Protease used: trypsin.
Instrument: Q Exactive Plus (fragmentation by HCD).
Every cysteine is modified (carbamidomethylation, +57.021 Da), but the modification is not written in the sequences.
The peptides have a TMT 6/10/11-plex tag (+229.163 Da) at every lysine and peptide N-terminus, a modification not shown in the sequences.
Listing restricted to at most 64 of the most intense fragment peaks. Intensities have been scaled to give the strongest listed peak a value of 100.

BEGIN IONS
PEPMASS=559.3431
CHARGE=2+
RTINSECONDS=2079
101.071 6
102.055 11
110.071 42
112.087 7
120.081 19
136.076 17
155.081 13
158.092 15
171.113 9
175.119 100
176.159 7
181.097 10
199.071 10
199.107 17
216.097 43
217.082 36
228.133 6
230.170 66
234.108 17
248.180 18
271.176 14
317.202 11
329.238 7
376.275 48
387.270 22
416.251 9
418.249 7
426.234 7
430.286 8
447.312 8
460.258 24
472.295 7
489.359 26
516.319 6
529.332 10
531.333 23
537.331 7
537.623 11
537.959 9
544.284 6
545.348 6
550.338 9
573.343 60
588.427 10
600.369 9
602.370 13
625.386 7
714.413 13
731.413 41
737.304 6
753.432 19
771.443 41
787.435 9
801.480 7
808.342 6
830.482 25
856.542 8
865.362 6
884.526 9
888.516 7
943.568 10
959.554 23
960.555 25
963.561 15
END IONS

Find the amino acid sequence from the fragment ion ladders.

The neutral mass calculated from the precursor m/z 559.3431 and charge 2+ is 1116.672 Da.

Reading from the C-terminal end, the y series starts at water plus a proton (19.018):
y1 175.119: +156.101 = R
y3 387.270: +212.151 = possibly L/I + V (order not shown)
y ion 801.480: +414.210 = a stretch of undetermined residues
Remainder from the last y ion to MH+: 316.20 = S with the terminal +229.16

Here is the b series, read from the N-terminus and starting from a proton (1.007):
b1 317.202: +316.195 = S with the terminal +229.16
b2 418.249: +101.047 = T
b3 531.333: +113.084 = L/I
b4 602.370: +71.037 = A
b5 731.413: +129.043 = E
b6 830.482: +99.069 = V
b7 943.568: +113.086 = L/I
Subtract the last b ion from the whole peptide (MH+, less water): 156.10 = R

Record: peptide STLAEVLR, matched; mass 1116.671 Da, calculated. Note that the steps do not separate L from I.

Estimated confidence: firm, 99%
Fragment matches: 175.12 (y1+) | 230.17 (tag ion) | 731.41 (b5+) | 830.48 (b6+) | 531.33 (b3+) | 387.27 (y3+) | 158.09 (y1-NH3+) | 271.18 (y2-NH3+) | 602.37 (b4+) | 317.20 (b1+) | 102.06 (immonium E) | 943.57 (b7+) | 550.34 (parent-H2O++) | 112.09 (immonium R-NH3) | 801.48 (y7+) | 418.25 (b2+)